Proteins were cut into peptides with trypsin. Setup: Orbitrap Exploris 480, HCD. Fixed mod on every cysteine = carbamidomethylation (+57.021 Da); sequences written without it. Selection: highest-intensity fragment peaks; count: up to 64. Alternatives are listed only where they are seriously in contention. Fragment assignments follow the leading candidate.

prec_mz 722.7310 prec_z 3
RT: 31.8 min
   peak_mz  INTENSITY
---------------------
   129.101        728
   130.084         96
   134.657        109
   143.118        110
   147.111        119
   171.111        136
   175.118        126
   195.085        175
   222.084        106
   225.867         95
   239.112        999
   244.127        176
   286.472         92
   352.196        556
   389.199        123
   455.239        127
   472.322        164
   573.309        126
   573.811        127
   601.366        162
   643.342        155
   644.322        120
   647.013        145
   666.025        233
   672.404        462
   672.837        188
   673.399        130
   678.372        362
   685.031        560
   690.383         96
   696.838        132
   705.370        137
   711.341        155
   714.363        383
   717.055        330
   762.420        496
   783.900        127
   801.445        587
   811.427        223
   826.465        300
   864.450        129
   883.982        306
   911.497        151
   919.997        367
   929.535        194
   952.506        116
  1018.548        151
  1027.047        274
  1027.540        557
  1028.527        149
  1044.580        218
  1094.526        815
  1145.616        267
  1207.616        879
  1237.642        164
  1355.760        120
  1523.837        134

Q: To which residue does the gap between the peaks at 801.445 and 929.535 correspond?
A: The spacing comes out at 128.090. That corresponds to lysine (K), residue mass 128.095.

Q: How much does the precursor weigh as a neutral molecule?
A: Computed: 2165.171 Da. Method: (m/z − 1.00728) × 3.

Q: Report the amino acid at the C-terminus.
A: Arginine (R).

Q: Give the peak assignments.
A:
* 175.118 = y1
* 472.322 = y4
* 601.366 = y5
* 672.404 = y6
* 801.445 = y7
* 929.535 = y8
* 1044.580 = y9
* 1145.616 = y10
* 573.309 = y10^2
* 1355.760 = y12
* 678.372 = y12^2
* 1523.837 = y14
* 762.420 = y14^2
* 826.465 = y15^2
* 883.982 = y16^2
* 666.025 = y19^3
* 1027.047 = y20^2
* 685.031 = y20^3
* 171.111 = b2
* 643.342 = b7
* 811.427 = b9
* 1237.642 = b13
* 1027.540 = y9-NH3
* 1018.548 = y20-NH3^2
* 143.118 = a2
* 717.055 = p-NH3^3
* 244.127 = int. DK
* 573.811 = y10^2+i

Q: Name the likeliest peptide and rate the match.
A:
#1 IGGTADKPAPITDKEAEAILR | confident, 99%